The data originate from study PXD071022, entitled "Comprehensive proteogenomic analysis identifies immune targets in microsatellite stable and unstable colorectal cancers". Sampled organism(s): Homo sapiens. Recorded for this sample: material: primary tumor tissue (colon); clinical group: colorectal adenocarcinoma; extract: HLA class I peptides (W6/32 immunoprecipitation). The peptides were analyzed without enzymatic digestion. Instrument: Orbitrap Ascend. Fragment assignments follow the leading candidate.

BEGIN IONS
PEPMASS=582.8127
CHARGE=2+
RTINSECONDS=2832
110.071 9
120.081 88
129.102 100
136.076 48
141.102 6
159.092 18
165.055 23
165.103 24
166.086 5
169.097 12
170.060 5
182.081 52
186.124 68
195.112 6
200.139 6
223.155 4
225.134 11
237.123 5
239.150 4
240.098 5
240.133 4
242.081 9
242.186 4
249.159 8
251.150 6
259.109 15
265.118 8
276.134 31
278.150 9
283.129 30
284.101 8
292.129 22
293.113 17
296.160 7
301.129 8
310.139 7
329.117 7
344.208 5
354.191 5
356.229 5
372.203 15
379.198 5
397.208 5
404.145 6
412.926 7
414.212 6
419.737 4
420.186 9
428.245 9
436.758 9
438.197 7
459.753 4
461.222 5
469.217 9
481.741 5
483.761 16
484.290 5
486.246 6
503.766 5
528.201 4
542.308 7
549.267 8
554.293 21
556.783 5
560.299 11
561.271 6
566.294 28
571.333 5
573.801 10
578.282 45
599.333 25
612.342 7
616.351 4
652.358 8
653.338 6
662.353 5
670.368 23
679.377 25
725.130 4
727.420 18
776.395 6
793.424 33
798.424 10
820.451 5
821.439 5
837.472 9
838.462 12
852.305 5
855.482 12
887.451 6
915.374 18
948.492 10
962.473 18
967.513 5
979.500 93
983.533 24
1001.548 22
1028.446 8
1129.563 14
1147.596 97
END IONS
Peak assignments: imm Y (136.076), imm W (159.092), b2-NH3 (169.097), y1 (182.081), b2 (186.124), LK internal (242.186), y2-H2O (292.129), y2-NH3 (293.113), WN internal (301.129), y2 (310.139), a3 (344.208), b3-H2O (354.191), NLK internal (356.229), b3 (372.203), WNL internal (414.212), b7-NH3++ (419.737), y3-H2O (420.186), b7++ (428.245), y3 (438.197), b4-NH3 (469.217), y7-NH3++ (481.741), b8-NH3++ (483.761), NLKQ internal (484.290), b4 (486.246), KWNL internal (542.308), y4-NH3 (549.267), y4 (566.294), a5 (571.333), parent-H2O++ (573.801), b5 (599.333), y5-NH3 (662.353), y5 (679.377), b6 (727.420), y6-NH3 (776.395), y6 (793.424), b7-H2O (837.472), b7-NH3 (838.462), b7 (855.482), y7-NH3 (962.473), y7 (979.500), b8 (983.533)
Match: GKWNLKQQY - firm, 99%
Modified residues: none
Chemical formula: C54H81N15O14
Intensity explained: 45%
Bonds covered: 7 of 8
Source protein: G2/mitotic-specific cyclin-B2 (CCNB2, O95067)
Taxon: Homo sapiens
Measured neutral mass: 1163.611 Da